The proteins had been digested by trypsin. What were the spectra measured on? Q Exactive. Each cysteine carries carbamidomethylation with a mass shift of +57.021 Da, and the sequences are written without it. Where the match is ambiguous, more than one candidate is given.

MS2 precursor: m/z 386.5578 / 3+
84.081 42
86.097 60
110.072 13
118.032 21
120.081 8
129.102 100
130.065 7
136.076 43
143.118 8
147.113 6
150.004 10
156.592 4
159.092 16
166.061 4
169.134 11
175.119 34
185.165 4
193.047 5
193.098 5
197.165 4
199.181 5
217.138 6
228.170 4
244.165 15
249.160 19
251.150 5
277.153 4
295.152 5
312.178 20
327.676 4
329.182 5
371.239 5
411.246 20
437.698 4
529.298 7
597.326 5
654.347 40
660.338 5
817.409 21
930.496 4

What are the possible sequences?
1) VKLYGWVHR (99%)

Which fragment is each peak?
y1 (175.12); y2 (312.18); y2^2 (156.59); y3 (411.25); y4 (597.33); y5 (654.35); y5^2 (327.68); y6 (817.41); y7 (930.50); b2 (228.17); y2-NH3 (295.15); internal LY-CO (249.16); internal LY (277.15); imm K-NH3 (84.08); imm L/I (86.10); imm H (110.07); imm Y (136.08); imm W (159.09)

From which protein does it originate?
Asparagine--tRNA ligase, cytoplasmic (DPMN_115453, A0A9D4QSH3), residues 137 to 145.

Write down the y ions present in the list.
y1, y2, y3, y4, y5, y6 and y7.

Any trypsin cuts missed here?
The chain stayed uncut after K2, which makes 1.